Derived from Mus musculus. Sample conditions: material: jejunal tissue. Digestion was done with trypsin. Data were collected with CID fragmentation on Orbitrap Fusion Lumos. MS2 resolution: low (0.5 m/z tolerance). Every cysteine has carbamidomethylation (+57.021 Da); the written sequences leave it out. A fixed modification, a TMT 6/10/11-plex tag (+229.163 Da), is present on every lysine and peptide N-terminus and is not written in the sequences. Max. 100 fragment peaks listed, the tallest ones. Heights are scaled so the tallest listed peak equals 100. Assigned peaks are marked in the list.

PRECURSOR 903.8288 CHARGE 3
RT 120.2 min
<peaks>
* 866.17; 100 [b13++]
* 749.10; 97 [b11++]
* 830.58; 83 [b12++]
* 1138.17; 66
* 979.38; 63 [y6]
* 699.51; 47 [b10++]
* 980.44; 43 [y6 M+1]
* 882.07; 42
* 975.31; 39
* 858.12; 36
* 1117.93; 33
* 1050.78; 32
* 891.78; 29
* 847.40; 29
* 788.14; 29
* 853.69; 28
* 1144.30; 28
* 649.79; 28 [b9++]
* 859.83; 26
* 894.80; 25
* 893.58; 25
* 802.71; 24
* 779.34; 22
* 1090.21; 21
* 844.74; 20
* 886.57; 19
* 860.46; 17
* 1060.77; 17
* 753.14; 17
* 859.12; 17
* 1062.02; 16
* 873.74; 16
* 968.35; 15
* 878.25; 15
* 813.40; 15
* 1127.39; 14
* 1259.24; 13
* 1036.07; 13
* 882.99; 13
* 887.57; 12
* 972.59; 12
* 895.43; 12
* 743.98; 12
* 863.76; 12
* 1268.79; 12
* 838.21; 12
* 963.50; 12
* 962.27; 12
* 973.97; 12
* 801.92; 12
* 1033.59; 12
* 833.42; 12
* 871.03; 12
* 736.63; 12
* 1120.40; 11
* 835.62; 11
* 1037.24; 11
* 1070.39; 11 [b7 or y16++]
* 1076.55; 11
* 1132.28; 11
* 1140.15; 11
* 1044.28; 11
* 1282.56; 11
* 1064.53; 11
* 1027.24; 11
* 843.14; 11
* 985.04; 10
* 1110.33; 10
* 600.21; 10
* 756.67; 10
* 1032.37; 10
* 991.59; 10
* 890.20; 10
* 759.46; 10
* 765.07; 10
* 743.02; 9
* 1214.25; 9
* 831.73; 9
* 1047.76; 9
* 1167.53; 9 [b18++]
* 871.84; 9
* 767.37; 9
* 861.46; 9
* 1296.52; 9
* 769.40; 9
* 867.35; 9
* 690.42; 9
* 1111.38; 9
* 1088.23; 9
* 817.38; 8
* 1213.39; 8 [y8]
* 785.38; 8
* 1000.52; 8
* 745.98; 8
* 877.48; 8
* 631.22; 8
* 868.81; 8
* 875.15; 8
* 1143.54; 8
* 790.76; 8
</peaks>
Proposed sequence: INIQNEEEVVVYAPEYLTK
Conf.: 0.85
Modified residues: only the fixed ones
Formula: C118[13C]8H199N25[15N]2O38
Precursor mass error: -1.2 ppm
Explained intensity: 26%
Bond coverage: 6 of 18
Species: Mus musculus
Precursor neutral mass: 2708.465 Da
Peptide ends: one end was not made by the enzyme